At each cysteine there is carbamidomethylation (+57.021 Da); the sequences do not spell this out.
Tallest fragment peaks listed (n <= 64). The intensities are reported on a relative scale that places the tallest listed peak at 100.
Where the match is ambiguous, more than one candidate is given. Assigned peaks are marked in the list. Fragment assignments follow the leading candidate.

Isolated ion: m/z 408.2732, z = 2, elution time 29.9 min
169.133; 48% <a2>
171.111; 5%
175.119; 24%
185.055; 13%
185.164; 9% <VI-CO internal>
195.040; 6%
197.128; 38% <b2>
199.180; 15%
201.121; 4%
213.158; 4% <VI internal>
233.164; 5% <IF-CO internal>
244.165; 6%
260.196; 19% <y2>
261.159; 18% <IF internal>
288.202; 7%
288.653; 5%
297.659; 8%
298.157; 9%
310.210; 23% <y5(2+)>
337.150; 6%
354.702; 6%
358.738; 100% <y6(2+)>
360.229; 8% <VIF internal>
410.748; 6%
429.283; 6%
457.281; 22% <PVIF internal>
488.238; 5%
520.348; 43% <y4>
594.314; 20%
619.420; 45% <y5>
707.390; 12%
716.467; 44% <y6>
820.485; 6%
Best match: VPVIFLK
ID confidence: high
Mods: none | Theoretical neutral mass: 814.5317 Da | Precursor error: +0.2 ppm | Bonds covered: 4 of 6 | Neutral mass: 814.532 Da

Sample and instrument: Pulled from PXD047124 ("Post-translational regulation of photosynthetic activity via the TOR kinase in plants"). The origin of the sample is Nicotiana benthamiana. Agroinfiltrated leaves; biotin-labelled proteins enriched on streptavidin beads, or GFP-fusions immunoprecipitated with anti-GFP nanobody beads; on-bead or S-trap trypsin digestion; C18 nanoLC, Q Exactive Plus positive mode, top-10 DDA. Sample conditions: material: leaf; treatment: biotin labelling; time: 30 min; extract: streptavidin enrichment of biotinylated proteins. Peptides were produced with trypsin as the protease. Precursors were fragmented using HCD.